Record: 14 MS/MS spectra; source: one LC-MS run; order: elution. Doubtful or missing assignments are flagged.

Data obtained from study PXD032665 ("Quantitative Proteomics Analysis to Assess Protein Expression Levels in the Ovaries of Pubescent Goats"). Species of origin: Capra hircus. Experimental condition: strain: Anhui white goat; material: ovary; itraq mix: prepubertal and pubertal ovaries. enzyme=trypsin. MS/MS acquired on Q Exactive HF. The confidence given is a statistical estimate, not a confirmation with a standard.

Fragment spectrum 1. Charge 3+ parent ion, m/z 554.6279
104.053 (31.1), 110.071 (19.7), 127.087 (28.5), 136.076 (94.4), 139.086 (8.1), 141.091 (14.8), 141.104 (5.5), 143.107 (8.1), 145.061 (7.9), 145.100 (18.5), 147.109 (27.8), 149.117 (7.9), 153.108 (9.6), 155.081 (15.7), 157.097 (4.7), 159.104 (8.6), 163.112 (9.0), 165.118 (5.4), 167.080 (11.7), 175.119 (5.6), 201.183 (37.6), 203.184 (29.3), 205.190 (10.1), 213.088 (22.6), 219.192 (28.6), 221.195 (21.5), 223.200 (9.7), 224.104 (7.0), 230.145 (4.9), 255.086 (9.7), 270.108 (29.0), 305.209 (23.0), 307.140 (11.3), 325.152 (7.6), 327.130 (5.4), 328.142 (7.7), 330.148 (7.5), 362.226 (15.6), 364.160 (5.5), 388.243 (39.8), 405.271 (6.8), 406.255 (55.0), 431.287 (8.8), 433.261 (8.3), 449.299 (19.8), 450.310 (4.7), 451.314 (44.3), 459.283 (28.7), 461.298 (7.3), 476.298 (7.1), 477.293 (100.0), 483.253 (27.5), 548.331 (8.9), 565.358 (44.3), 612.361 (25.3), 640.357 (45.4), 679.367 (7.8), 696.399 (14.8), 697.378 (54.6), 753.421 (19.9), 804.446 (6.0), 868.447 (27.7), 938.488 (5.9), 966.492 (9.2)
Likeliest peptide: (itraq8)-TAYGPN(deam)GMNK(itraq8)
Estimated probability: 99%
Alternatives: none found
Peak labels:
  477.293 b2
  136.076 imm Y
  406.255 b1
  697.378 b4
  640.357 b3
  565.358 y2
  451.314 y1
  104.053 imm M
  270.108 int GPN(deam)
  459.283 b2-H2O
  127.087 int GP-CO
  868.447 y5
  483.253 y6++
  612.361 a3
  305.209 tag ion
  213.088 int PN(deam)
  753.421 y4
  449.299 a2
  155.081 int GP
  696.399 y3
  966.492 b7
  548.331 y2-NH3
  679.367 b4-H2O
  938.488 a7
  327.130 int GPN(deam)G

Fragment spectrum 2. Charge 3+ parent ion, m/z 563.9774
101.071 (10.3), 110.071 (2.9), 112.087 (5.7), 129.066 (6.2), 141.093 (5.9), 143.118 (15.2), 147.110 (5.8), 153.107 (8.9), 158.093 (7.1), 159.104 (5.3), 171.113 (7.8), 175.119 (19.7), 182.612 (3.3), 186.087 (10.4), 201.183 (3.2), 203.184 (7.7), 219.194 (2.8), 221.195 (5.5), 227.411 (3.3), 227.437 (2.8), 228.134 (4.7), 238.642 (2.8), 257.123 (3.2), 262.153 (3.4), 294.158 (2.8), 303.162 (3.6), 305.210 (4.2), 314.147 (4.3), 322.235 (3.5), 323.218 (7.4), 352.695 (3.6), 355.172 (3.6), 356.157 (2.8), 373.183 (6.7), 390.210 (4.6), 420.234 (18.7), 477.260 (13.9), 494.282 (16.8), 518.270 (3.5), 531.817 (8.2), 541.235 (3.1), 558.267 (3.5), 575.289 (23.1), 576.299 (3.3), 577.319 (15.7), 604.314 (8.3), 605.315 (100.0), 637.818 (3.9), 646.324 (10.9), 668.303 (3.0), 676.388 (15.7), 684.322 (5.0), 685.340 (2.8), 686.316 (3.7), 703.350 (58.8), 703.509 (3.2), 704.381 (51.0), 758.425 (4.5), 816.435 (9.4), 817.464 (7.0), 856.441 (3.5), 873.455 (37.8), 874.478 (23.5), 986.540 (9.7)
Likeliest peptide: (itraq8)-N(deam)GQVIGIGAGQQSR
Estimated probability: 99%
Alternatives: none found
Peak labels:
  605.315 b3
  703.350 y7
  704.381 b4
  873.455 y9
  874.478 b6
  575.289 y5
  175.119 y1
  420.234 b1
  577.319 a3
  676.388 a4
  143.118 int IG-CO
  477.260 b2
  646.324 y6
  186.087 int GQ
  101.071 imm Q
  986.540 y10
  816.435 y8
  171.113 int IG
  158.093 y1-NH3
  817.464 b5
  373.183 y3-NH3
  129.066 int GA
  112.087 imm R-NH3
  228.134 int QV
  390.210 y3
  314.147 int GQQ
  305.210 tag ion
  686.316 y7-NH3
  856.441 y9-NH3
  518.270 y4
  558.267 y5-NH3
  262.153 y2
  257.123 int QQ
  685.340 y7-H2O

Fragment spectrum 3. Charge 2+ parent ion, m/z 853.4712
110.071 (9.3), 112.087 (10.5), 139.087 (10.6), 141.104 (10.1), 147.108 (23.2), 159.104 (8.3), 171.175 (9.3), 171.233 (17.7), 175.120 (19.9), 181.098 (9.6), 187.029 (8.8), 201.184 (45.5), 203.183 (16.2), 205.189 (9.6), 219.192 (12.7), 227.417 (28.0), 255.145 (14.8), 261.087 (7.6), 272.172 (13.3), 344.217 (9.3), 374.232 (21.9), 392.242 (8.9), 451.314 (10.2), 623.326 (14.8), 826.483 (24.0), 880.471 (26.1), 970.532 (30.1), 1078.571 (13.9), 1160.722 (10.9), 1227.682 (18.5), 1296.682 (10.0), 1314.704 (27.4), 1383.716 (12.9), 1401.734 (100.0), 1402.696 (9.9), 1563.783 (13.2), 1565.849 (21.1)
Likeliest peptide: (itraq8)-SSSGLGSPTIVGSPR
Estimated probability: 99%
Alternatives: none found
Peak labels:
  970.532 y10
  1314.704 y14
  880.471 b7
  826.483 y8
  175.120 y1
  1227.682 y13
  255.145 y2-NH3
  623.326 b4
  1078.571 b9
  272.172 y2
  112.087 imm R-NH3
  1296.682 y14-H2O
  392.242 b1

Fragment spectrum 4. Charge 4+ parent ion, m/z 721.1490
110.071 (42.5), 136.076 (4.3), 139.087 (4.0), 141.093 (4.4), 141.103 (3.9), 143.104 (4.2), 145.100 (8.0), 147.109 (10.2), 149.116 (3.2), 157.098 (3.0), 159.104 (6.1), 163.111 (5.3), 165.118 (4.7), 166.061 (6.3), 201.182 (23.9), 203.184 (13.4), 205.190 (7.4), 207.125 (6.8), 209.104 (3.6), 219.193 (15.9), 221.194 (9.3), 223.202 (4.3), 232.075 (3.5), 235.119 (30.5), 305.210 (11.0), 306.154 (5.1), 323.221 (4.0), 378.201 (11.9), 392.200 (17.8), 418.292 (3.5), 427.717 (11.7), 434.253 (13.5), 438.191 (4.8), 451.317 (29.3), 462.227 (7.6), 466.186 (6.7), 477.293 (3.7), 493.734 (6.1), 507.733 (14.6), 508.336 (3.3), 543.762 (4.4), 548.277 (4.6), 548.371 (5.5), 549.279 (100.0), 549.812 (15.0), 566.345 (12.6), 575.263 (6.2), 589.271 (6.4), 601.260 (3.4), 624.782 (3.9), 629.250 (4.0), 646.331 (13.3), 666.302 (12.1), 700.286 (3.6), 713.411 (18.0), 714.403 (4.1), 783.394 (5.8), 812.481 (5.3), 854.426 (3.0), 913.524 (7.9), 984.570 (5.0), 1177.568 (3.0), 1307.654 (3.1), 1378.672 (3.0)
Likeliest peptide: (itraq8)-LDRETEELHHDRVPLEVGK(itraq8) picked at isotope +1
Estimated probability: 30%
Alternatives: none found
Peak labels:
  110.071 imm H
  451.317 y1
  305.210 tag ion
  418.292 b1
  508.336 y2

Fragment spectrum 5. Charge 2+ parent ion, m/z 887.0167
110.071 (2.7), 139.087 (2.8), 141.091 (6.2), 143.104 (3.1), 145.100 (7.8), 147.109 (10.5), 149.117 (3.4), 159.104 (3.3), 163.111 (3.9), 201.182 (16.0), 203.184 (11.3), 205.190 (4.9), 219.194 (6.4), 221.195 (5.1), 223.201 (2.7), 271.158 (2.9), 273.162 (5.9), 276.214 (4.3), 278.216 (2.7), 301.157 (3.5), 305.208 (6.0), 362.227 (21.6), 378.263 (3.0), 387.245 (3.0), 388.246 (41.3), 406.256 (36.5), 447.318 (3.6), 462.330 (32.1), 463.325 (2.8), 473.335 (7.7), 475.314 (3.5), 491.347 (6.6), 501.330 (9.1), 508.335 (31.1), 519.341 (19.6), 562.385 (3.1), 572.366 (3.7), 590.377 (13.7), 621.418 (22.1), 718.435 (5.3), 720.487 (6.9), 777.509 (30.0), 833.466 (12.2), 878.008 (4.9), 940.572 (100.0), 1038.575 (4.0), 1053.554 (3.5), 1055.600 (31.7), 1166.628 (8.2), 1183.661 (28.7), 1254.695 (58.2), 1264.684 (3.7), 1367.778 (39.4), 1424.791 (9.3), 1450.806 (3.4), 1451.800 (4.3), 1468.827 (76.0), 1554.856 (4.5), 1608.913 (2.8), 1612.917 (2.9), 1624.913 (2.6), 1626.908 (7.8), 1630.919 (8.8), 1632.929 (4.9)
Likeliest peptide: none found

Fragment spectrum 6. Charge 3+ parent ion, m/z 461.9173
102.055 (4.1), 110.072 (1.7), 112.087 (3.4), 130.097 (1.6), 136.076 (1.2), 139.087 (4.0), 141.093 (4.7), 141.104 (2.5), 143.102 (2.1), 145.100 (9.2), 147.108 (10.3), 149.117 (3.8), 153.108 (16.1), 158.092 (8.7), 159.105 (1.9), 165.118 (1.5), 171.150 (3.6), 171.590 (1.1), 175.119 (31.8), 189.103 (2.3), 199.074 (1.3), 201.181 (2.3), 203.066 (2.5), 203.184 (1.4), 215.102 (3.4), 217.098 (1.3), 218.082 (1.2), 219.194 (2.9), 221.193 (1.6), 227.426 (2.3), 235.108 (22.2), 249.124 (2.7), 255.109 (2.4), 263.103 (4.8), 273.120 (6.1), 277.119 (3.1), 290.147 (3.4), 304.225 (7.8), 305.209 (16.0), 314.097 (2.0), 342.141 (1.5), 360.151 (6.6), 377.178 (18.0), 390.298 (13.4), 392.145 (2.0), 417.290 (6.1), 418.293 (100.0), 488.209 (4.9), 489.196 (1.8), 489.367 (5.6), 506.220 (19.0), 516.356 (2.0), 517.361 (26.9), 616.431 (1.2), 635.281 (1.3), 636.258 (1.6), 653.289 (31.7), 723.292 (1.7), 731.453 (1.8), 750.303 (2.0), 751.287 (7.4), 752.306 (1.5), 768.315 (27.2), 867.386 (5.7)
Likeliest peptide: (itraq8)-LVVN(deam)FESDR
Estimated probability: 99%
Alternatives: none found
Peak labels:
  418.293 b1
  175.119 y1
  653.289 y5
  768.315 y6
  517.361 b2
  235.108 int N(deam)F-CO
  506.220 y4
  377.178 y3
  390.298 a1
  158.092 y1-NH3
  751.287 y6-NH3
  360.151 y3-NH3
  273.120 y2-NH3
  867.386 y7
  489.367 a2
  488.209 y4-H2O
  263.103 int N(deam)F
  102.055 imm E
  290.147 y2
  112.087 imm R-NH3
  215.102 int VN(deam)
  277.119 int FE
  249.124 int FE-CO
  203.066 int SD
  750.303 y6-H2O
  392.145 int N(deam)FE
  489.196 y4-NH3
  731.453 b4
  636.258 y5-NH3
  635.281 y5-H2O
  616.431 b3

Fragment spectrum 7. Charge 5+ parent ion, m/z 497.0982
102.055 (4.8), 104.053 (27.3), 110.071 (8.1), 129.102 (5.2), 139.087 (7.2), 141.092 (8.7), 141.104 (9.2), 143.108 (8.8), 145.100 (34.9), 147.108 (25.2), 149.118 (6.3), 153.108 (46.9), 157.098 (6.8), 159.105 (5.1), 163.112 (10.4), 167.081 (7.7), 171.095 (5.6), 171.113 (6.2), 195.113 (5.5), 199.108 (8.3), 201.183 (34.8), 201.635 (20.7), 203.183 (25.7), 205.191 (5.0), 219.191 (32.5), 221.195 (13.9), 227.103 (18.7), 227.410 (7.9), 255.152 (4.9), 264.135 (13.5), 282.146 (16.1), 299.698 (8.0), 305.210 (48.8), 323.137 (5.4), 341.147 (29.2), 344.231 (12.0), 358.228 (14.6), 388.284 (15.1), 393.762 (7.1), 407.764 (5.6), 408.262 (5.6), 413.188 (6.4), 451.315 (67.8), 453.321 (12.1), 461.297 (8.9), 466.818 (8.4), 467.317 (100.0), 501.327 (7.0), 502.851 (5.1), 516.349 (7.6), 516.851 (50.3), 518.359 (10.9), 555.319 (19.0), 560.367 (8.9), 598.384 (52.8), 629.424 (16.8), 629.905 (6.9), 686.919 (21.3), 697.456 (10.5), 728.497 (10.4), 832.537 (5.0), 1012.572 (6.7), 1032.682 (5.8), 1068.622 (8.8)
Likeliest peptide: (itraq8)-PVK(itraq8)VPENPPSMVFK(itraq8)
Estimated probability: 99%
Alternatives: none found
Peak labels:
  467.317 b3++
  451.315 y1
  598.384 y2
  516.851 b4++
  305.210 tag ion
  104.053 imm M
  686.919 b7++
  555.319 y7++
  629.424 int K(itraq8)VP
  697.456 y3
  728.497 int VK(itraq8)VP
  299.698 y2++
  501.327 b2
  629.905 b6++
  1012.572 y6
  1032.682 b4
  102.055 imm E

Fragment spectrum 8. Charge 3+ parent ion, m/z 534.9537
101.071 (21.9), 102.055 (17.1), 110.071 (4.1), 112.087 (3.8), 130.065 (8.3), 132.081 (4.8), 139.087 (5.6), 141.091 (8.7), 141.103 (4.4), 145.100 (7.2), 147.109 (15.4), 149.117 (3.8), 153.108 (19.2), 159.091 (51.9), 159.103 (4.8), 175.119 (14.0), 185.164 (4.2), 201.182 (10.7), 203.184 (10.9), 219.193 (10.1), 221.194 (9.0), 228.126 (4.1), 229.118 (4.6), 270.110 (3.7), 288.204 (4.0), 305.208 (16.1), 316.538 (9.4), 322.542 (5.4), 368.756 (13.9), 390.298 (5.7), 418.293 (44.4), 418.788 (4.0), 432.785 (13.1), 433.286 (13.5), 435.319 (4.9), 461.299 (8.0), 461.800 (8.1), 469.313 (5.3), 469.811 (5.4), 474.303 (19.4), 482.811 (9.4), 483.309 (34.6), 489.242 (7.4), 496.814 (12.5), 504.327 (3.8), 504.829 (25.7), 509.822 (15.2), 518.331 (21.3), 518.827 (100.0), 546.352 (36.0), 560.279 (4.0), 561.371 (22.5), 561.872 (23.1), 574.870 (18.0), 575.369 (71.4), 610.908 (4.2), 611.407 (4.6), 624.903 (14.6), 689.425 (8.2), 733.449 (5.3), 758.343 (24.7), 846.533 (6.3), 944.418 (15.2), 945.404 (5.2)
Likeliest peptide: (itraq8)-LQIWDT(-h2o)AGQER
Estimated probability: 40%
Alternatives: (itraq8)-LQIWD(-h2o)TAGQER (20%); (itraq8)-LQLWDT(-h2o)AGQER (15%); (itraq8)-IQLWDT(-h2o)AGQER (15%)
Peak labels (first sequence):
  159.091 imm W
  418.293 b1
  546.352 b2
  758.343 y7
  101.071 imm Q
  102.055 imm E
  944.418 y8
  175.119 y1
  489.242 y4
  390.298 a1
  560.279 y5
  112.087 imm R-NH3
  270.110 int DT(-h2o)A

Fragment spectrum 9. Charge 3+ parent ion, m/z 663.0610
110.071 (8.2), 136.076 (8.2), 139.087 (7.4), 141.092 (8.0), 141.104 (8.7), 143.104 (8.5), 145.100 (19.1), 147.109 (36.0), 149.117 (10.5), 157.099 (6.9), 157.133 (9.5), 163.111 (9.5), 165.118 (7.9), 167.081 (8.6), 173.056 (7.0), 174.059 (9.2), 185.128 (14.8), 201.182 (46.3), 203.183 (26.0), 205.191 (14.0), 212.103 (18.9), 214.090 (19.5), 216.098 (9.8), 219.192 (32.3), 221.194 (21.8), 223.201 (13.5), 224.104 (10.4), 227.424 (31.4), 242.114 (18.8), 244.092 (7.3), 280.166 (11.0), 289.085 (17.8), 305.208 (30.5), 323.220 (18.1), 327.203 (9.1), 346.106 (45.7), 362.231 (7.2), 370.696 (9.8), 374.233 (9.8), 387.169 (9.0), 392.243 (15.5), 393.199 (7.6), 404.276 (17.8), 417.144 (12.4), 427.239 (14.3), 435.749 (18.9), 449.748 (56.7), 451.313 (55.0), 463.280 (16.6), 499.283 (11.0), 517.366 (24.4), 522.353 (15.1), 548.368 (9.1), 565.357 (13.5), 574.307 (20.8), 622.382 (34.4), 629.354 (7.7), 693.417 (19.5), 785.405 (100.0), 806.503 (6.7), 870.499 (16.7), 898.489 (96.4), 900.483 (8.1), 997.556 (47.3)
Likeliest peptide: (itraq8)-Q(-nh3)ASPNIVIALAGNK(itraq8)
Estimated probability: 60%
Alternatives: (itraq8)-QASPN(-nh3)IVIALAGNK(itraq8) (10%)
Peak labels (first sequence):
  785.405 b5
  898.489 b6
  451.313 y1
  997.556 b7
  622.382 y3
  574.307 b3
  693.417 y4
  870.499 a6
  565.357 y2
  327.203 int NIV
  806.503 y5

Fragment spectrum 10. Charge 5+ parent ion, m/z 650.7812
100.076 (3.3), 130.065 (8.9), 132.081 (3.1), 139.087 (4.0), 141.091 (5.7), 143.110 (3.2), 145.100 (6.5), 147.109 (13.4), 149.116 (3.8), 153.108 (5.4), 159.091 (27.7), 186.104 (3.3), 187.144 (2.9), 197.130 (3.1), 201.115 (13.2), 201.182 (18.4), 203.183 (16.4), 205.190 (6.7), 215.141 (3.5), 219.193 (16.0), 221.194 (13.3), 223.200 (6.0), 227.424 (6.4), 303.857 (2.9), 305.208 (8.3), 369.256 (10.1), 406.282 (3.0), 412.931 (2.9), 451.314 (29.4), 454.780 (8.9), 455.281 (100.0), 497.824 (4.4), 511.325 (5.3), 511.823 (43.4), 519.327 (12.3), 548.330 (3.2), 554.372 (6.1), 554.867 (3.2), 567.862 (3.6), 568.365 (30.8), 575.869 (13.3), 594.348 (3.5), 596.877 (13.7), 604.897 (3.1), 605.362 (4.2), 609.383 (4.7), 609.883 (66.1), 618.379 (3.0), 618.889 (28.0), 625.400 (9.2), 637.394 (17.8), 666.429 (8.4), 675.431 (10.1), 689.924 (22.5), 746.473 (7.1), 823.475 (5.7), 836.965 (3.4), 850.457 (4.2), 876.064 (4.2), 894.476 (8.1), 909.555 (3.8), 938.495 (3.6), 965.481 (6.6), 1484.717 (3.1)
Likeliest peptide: (itraq8)-K(itraq8)GDILTLLN(deam)STNK(itraq8)DWWK(itraq8)
Estimated probability: 80%
Alternatives: (itraq8)-K(itraq8)GDILTLLNSTN(deam)K(itraq8)DWWK(itraq8) (15%)
Peak labels (first sequence):
  455.281 b3++
  609.883 b6-H2O++
  511.823 b4++
  568.365 b5++
  451.314 y1
  618.889 b6++
  159.091 imm W
  637.394 y2
  369.256 b1++
  675.431 b7++
  666.429 b7-H2O++
  894.476 y9++
  823.475 y3
  909.555 b3
  938.495 y4
  836.965 y8++
  548.330 int K(itraq8)D

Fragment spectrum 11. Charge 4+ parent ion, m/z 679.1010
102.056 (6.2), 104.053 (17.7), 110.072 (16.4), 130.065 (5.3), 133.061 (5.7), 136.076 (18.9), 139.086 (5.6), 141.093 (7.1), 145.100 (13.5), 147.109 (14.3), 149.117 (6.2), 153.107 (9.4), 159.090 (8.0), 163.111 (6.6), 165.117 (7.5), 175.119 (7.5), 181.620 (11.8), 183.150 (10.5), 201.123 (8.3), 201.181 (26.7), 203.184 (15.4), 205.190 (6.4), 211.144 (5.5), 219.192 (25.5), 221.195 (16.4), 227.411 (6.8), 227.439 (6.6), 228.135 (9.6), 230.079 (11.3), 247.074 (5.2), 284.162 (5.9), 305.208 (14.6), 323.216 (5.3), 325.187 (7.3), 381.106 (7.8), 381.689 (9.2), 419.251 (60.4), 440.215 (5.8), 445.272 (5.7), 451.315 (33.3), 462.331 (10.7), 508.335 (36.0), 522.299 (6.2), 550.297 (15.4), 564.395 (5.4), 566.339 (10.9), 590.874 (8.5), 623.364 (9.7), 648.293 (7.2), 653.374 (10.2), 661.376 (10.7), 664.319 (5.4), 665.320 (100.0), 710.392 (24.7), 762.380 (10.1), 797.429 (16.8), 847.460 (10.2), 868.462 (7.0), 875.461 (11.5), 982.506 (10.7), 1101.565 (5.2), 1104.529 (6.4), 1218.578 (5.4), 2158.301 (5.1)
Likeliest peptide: (itraq8)-NMDPLNDNVTSLLNASSD(cam)K(itraq8)
Estimated probability: 75%
Alternatives: none found
Peak labels:
  665.320 b3
  419.251 b1
  451.315 y1
  710.392 y3
  104.053 imm M
  797.429 y4
  550.297 b2
  875.461 b5
  230.079 int ND
  982.506 y6
  183.150 int PL-CO
  847.460 a5
  762.380 b4
  623.364 y2
  228.135 int LN
  201.123 int VT
  325.187 int PLN
  648.293 b3-NH3
  868.462 y5
  1104.529 b7
  522.299 a2
  440.215 int DPLN
  211.144 int PL
  1218.578 b8
  247.074 int MD

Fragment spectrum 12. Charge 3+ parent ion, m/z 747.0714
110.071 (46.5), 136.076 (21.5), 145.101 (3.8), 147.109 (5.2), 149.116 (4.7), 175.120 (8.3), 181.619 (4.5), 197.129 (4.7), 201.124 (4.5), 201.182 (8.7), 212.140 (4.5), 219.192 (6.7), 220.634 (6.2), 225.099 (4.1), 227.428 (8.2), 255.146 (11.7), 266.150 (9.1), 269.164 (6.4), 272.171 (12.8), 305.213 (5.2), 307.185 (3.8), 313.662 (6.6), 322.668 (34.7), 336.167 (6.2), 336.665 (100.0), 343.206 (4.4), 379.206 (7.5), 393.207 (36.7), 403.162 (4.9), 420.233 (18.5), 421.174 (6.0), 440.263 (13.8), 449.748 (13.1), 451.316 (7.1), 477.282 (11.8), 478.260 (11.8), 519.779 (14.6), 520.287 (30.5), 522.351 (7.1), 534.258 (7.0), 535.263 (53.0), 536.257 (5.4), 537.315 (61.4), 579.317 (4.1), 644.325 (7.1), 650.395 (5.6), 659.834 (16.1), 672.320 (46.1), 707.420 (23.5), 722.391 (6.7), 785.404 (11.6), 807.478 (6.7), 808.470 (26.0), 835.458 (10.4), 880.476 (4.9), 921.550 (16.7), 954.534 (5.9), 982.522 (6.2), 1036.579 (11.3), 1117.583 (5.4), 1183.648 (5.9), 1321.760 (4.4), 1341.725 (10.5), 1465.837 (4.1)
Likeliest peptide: (itraq8)-DN(deam)HLLGTFDLTGIPPAPR
Estimated probability: 99%
Alternatives: none found
Peak labels:
  336.665 b3++
  537.315 y5
  535.263 b2
  110.071 imm H
  672.320 b3
  393.207 b4++
  520.287 y5-NH3
  808.470 y8
  707.420 y7
  420.233 b1
  921.550 y9
  659.834 b9++
  519.779 b7-H2O++
  440.263 y4
  449.748 b5++
  272.171 y2
  478.260 b6++
  255.146 y2-NH3
  785.404 b4
  1036.579 y10
  1341.725 y13
  266.150 int PPA
  175.120 y1
  644.325 a3
  269.164 y5++
  220.634 y4++
  421.174 int GTFD
  1183.648 y11
  650.395 y6
  305.213 tag ion
  880.476 b5-H2O
  343.206 y3

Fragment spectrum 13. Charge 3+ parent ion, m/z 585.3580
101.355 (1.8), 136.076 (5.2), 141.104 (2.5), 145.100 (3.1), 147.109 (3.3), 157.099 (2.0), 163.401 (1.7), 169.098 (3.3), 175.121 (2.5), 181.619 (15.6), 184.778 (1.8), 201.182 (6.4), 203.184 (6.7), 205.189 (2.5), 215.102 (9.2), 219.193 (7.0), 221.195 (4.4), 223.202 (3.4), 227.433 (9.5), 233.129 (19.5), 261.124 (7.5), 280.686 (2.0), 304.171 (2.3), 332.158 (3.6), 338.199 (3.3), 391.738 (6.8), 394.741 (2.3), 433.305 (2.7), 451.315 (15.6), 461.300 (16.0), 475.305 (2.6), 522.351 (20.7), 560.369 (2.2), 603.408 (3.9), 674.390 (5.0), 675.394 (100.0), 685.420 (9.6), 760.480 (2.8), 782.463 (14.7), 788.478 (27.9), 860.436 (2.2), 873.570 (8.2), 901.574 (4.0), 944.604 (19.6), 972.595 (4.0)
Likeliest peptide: unidentified

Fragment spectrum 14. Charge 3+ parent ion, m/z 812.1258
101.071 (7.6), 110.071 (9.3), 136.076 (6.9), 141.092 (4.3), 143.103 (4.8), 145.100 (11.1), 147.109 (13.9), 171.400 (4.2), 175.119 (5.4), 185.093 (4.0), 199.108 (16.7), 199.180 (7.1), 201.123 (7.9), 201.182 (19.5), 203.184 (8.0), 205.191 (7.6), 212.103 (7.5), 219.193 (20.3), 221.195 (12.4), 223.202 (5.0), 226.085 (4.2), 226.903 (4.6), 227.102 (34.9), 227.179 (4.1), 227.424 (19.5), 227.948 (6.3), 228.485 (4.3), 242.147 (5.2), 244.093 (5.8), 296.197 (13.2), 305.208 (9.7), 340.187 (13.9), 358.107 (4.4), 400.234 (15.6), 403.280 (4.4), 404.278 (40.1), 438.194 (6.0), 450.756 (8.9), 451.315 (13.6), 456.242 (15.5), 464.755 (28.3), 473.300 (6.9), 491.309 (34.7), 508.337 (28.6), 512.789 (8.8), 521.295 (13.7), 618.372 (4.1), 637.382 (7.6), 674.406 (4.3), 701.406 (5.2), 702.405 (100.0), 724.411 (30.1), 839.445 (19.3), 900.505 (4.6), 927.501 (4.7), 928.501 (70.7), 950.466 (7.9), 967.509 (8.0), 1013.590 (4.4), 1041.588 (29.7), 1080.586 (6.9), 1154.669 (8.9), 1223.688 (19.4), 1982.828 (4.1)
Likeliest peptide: (itraq8)-VSPNPELLSLLQN(deam)SEGK(itraq8)
Estimated probability: 99%
Alternatives: none found
Peak labels:
  702.405 b4
  928.501 b6
  404.278 b1
  227.102 int PE
  491.309 b2
  724.411 y4
  1041.588 b7
  508.337 y2
  1223.688 b9-H2O
  839.445 y5
  199.108 int PE-CO
  340.187 int PEL
  451.315 y1
  1154.669 b8
  967.509 y6
  950.466 y6-NH3
  201.123 int LS
  637.382 y3
  101.071 imm Q
  212.103 int PN
  473.300 b2-H2O
  1080.586 y7
  438.194 int PNPE
  244.093 int QN(deam)
  242.147 int LQ
  900.505 a6
  1013.590 a7
  185.093 int SP